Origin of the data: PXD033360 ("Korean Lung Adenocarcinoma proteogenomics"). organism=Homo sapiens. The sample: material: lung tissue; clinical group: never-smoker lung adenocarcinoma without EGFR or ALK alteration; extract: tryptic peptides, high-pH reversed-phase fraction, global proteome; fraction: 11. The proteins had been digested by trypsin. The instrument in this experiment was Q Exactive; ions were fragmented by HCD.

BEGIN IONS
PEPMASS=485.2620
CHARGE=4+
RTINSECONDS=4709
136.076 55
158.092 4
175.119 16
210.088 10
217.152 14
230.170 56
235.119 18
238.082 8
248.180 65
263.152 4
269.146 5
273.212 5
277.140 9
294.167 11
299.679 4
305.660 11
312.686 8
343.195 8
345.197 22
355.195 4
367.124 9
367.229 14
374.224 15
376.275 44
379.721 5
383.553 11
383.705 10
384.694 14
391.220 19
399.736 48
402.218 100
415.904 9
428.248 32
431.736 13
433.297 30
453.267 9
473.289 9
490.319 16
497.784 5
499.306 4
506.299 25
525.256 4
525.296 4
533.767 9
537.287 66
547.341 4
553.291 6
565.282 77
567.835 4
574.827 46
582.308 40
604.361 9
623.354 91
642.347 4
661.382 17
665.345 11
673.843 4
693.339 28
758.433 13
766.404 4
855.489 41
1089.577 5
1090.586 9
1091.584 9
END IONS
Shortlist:
#1 [TMT6plex]-N[Deamidated]GYQPHRPPGGGGGK[TMT6plex] [99%]
Mods: a TMT 6/10/11-plex tag on the N-terminus, deamidation on N1 and a TMT 6/10/11-plex tag on K15; Chemical formula: C79[13C]8H134N24[15N]2O24; Calculated monoisotopic mass: 1937.0273 Da; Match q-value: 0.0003; Protein: 7SK snRNA methylphosphate capping enzyme (MEPCE, Q7L2J0); Protein's organism: Homo sapiens
Annotated peaks:
136.076  imm. Y
217.152  y2^2
230.170  intact tag
235.119  PH internal
294.167  HR internal
345.197  b1
374.224  a2
376.275  y1
379.721  y7^2
383.553  y10^3
391.220  PHR internal
402.218  b2
415.904  y11^3
428.248  y8^2
433.297  y2
473.289  y3-NH3
490.319  y3
497.784  y9-NH3^2
506.299  y9^2
533.767  b7-NH3^2
537.287  a3
547.341  y4
565.282  b3
574.827  y10^2
604.361  y5
623.354  y11^2
642.347  PHRPPG internal
661.382  y6
665.345  a4
693.339  b4
758.433  y7
855.489  y8